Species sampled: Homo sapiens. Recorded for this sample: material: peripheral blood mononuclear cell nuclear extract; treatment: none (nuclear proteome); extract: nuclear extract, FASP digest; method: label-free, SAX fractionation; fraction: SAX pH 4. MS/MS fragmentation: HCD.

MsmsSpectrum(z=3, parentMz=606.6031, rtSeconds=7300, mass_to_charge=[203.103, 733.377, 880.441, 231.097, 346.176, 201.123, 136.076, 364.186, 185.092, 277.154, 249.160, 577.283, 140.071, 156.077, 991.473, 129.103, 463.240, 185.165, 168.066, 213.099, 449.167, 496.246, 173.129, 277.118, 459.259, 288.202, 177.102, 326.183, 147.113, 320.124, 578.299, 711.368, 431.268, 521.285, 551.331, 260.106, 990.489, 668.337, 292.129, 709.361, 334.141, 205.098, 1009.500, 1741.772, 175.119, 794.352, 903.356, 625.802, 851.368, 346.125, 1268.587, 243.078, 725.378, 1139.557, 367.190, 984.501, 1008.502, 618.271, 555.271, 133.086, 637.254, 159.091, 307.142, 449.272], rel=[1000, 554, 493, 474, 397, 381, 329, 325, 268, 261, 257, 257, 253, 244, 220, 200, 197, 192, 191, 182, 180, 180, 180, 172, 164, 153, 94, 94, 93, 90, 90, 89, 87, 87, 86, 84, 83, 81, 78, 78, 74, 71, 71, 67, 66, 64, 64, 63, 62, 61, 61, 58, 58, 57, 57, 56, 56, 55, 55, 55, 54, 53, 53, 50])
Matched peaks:
| m/z | ion |
|---|---|
| 156.077 | y1 |
| 213.099 | y2 |
| 326.183 | y3 |
| 463.240 | y4 |
| 577.283 | y5 |
| 733.377 | y7 |
| 367.190 | y7++ |
| 880.441 | y8 |
| 1008.502 | y9 |
| 1139.557 | y10 |
| 1268.587 | y11 |
| 794.352 | y14++ |
| 231.097 | b2 |
| 346.125 | b3 |
| 991.473 | y9-NH3 |
| 496.246 | y9-NH3++ |
| 203.103 | a2 |
| 177.102 | int. GF-CO |
| 205.098 | int. GF |
| 260.106 | int. MQ |
| 277.118 | int. FE |
| 320.124 | int. DGF |
| 334.141 | int. GFE |
| 449.167 | int. EDGF |
| 1009.500 | y9 iso1 |
Likeliest peptide: TEDGFEMQFGVNHLGH, probability 99%
PTMs: none; Calculated monoisotopic mass: 1816.7839 Da; Mass error: +2.0 ppm; Cleavages seen: 12 of 15; Precursor neutral mass: 1816.787 Da